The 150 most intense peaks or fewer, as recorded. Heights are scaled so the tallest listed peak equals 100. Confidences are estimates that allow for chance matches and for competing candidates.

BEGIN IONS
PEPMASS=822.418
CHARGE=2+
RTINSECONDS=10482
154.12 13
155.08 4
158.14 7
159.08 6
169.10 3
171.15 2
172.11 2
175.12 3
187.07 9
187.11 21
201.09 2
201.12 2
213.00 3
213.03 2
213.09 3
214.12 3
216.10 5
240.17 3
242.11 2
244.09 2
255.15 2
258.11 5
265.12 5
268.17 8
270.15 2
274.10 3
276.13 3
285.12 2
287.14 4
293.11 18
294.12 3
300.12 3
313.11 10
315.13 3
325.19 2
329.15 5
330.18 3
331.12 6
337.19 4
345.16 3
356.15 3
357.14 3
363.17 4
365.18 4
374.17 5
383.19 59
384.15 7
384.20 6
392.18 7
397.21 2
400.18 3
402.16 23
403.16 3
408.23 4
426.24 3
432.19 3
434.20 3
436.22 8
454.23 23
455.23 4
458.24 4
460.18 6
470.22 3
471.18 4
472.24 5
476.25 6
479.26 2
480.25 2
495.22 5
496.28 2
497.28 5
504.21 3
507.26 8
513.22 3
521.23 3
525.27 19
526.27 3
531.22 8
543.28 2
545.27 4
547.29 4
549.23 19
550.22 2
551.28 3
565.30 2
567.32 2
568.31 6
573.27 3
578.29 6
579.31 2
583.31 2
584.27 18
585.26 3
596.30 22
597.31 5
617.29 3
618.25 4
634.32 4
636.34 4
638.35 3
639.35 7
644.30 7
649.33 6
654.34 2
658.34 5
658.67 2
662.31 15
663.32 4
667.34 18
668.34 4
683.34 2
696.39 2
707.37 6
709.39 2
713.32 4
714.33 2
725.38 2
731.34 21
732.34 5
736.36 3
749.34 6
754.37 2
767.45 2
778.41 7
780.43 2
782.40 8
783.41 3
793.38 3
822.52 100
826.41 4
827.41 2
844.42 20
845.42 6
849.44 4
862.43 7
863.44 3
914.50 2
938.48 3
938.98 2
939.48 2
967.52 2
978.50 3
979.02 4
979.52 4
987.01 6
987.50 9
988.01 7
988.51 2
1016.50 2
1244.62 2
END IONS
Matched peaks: {"187.11": "y2 +AP", "782.40": "y9", "187.07": "b2 +DA", "274.10": "b3 +S", "331.12": "b4 +G", "402.16": "b5 +A", "549.23": "b6 +F", "662.31": "b7 +L", "862.43": "b9 +SI", "1016.50": "b11 +PG", "1244.62": "b13 +LD", "169.10": "y2-H2O", "667.34": "y8-H2O", "313.11": "b4-H2O", "384.15": "b5-H2O", "531.22": "b6-H2O", "644.30": "b7-H2O", "731.34": "b8-H2O", "844.42": "b9-H2O", "159.08": "a2", "374.17": "a5", "521.23": "a6", "634.32": "a7", "988.51": "a11", "214.12": "int. AAA", "216.10": "int. ASG", "258.11": "int. DAA", "268.17": "int. IPG", "276.13": "int. GAF", "287.14": "int. ASGA", "329.15": "int. DAAA", "363.17": "int. SGAF", "383.19": "int. PGLD", "454.23": "int. PGLDA", "525.27": "int. PGLDAA", "384.20": "int. PGLD iso1", "403.16": "b5 iso1", "455.23": "int. PGLDA iso1", "526.27": "int. PGLDAA iso1", "663.32": "b7 iso1", "668.34": "y8-H2O iso1", "732.34": "b8-H2O iso1", "783.41": "y9 iso1", "845.42": "b9-H2O iso1", "863.44": "b9 iso1"}
Top hit: DASGAFLSIPGLDAAAAP
Match confidence: near certain, 99%
Modified residues: none
Formula: C73H114N18O25
Calculated mass: 1642.8203 Da
Share of listed intensity explained: 44%
Protein: DUF952 domain-containing protein (CHLRE_06g261350v5, A0A2K3DMR1)
Protein positions: 124-141
Observed mass: 1642.821 Da
Residues the ladder does not order: D1-A2, S8-I9, P10-G11, L12-D13, A17-P18

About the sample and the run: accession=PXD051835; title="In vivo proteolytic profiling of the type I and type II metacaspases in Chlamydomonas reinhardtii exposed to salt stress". Source organism: Chlamydomonas reinhardtii. The study maps in vivo protease substrates of the two metacaspases (type I and type II) of the green alga Chlamydomonas reinhardtii under standard conditions and salt stress. Wild type and each metacaspase mutant were differentially labelled at protein N-termini, mixed 1:1, and N-terminal peptides enriched, giving four mixed samples (two mutants by two conditions). The sample: material: cells; extract: N-terminal peptides enriched by strong cation exchange; mix: wild type (light label) and metacaspase mutant (heavy label). Proteins were cut into peptides with trypsin. The instrument in this experiment was Q Exactive HF; ions were fragmented by HCD.